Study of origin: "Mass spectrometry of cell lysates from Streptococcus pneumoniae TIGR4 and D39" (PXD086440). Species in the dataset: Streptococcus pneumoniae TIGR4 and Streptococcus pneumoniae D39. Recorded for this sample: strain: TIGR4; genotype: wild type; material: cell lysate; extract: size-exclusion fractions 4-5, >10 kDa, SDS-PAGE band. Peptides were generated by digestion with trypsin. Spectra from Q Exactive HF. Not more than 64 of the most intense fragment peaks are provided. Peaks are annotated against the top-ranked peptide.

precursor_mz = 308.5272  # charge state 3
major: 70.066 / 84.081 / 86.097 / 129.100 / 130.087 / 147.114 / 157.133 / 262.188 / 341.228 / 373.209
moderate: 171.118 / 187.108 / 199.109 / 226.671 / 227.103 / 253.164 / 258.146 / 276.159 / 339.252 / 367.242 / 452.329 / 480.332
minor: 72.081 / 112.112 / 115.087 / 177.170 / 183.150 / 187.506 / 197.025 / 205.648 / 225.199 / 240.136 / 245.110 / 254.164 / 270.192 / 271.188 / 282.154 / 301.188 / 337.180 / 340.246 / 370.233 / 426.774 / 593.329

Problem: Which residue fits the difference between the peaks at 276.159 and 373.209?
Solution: The gap is 97.050, which matches proline (P), residue mass 97.053.

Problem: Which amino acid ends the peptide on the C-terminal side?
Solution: K = lysine.

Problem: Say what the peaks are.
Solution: 70.066 P immonium, 84.081 K-NH3 immonium, 86.097 L/I immonium, 130.087 y1-NH3, 147.114 y1, 157.133 a2, 171.118 b3++, 187.108 y3++, 199.109 int PE-CO, 227.103 int PE, 254.164 int RP, 258.146 y2-H2O, 270.192 int LR, 276.159 y2, 341.228 b3, 370.233 y6++, 373.209 y3, 426.774 y7++, 480.332 int LRPL

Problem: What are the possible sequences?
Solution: ALRPLPEK
Confidence: 99%

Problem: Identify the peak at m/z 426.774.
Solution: Ion: y7++. m/z: 426.774. Corresponds to the last 7 residues (LRPLPEK), charge 2+.

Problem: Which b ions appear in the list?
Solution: b3.